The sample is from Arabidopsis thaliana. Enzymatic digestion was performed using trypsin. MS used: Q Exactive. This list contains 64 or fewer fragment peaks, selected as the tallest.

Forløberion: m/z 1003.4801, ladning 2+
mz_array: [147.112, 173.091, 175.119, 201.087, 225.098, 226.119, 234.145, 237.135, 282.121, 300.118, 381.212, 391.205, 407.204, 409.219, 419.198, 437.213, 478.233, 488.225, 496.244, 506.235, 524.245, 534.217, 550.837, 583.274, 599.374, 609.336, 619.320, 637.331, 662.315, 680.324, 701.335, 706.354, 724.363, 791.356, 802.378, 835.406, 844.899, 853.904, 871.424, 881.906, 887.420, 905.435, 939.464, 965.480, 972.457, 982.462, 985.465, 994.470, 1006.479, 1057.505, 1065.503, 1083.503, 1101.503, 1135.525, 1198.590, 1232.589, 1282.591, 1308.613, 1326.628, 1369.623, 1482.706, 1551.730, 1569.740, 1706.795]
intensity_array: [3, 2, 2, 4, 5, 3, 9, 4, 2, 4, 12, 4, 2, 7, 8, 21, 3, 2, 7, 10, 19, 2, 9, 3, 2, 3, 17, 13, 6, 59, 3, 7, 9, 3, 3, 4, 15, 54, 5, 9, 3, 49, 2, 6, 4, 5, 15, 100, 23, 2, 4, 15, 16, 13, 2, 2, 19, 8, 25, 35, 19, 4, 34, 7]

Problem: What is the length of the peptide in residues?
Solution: 18 residues long.

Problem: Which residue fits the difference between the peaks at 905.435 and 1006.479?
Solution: gap=101.044; residue=threonine (T); residue mass=101.048

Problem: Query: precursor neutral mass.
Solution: A neutral mass of 2004.946 Da follows from (m/z − 1.00728) × 2.

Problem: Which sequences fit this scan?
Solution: EAVHSLSFETPQPSDFSK (prob. 99%)

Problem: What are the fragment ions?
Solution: 147.112 (y(1)), 234.145 (y(2)), 381.212 (y(3)), 496.244 (y(4)), 583.274 (y(5)), 680.324 (y(6)), 905.435 (y(8)), 1006.479 (y(9)), 1135.525 (y(10)), 1282.591 (y(11)), 1369.623 (y(12)), 1482.706 (y(13)), 1569.740 (y(14)), 1706.795 (y(15)), 853.904 (y(15)^2), 201.087 (b(2)), 437.213 (b(4)), 524.245 (b(5)), 637.331 (b(6)), 724.363 (b(7)), 871.424 (b(8)), 1326.628 (b(12)), 478.233 (y(4)-18), 662.315 (y(6)-18), 791.356 (y(7)-17), 887.420 (y(8)-18), 1551.730 (y(14)-18), 844.899 (y(15)-18^2), 419.198 (b(4)-18), 506.235 (b(5)-18), 619.320 (b(6)-18), 706.354 (b(7)-18), 982.462 (b(9)-18), 1083.503 (b(10)-18), 1308.613 (b(12)-18), 173.091 (a(2)), 409.219 (a(4)), 609.336 (a(6)), 994.470 (p-18^2), 225.098 (internal-HS), 226.119 (internal-PQ), 237.135 (internal-VH), 300.118 (internal-PSD), 534.217 (internal-PSDFS)

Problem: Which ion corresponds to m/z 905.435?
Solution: m/z 905.435 is assigned as y(8), that is, the last 8 residues (PQPSDFSK), charge 1+.

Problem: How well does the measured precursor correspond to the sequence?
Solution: The error is +1.4 ppm, given a calculated m/z of 1003.4787.

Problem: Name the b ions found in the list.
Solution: b2, b4, b5, b6, b7, b8 and b12.